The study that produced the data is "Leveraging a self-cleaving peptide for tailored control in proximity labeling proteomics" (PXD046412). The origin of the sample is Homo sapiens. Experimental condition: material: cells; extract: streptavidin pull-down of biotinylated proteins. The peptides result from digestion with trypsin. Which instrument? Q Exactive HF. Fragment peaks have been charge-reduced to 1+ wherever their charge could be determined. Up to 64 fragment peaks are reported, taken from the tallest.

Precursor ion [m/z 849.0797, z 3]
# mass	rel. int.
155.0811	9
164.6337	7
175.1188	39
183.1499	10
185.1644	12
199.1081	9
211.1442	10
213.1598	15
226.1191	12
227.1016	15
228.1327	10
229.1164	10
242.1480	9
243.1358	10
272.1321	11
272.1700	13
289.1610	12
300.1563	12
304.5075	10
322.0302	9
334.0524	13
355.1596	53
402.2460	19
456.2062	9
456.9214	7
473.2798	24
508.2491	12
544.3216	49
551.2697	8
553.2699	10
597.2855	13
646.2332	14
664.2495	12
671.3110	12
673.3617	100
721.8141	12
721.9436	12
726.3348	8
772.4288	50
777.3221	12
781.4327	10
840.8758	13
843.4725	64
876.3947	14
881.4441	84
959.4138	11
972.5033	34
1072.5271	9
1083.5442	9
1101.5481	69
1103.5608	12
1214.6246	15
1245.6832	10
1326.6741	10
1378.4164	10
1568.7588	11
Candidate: EC[+119.0041]GVGVIVTPEQIEEAVEAAINR
Match confidence: strong, 85%
Chemical formula: C106H177N29O39S2 | Error: -1.1 ppm | Matched intensity: 69% | Bonds covered: 14 of 22 | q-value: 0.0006 | Measured neutral mass: 2544.217 Da
Annotation: {"673.36": "y6", "1101.55": "y10", "843.47": "y8", "355.16": "int(PEQ)", "772.43": "y7", "544.32": "y5", "175.12": "y1", "972.50": "y9", "473.28": "y4", "402.25": "y3", "1214.62": "y11", "213.16": "int(VI)", "227.10": "int(PE)", "646.23": "b6-H2O", "876.39": "b8", "597.29": "int(PEQIE)", "334.05": "b2-H2O", "300.16": "int(EAV)", "289.16": "y2", "777.32": "b7", "664.25": "b6", "185.16": "int(VI-CO)", "959.41": "b9-H2O", "272.13": "y2-NH3", "228.13": "int(IN)", "229.12": "int(VE)", "242.15": "int(QI)", "456.21": "int(TPEQ)", "199.11": "int(TP)", "1083.54": "y10-H2O", "551.27": "y10++"}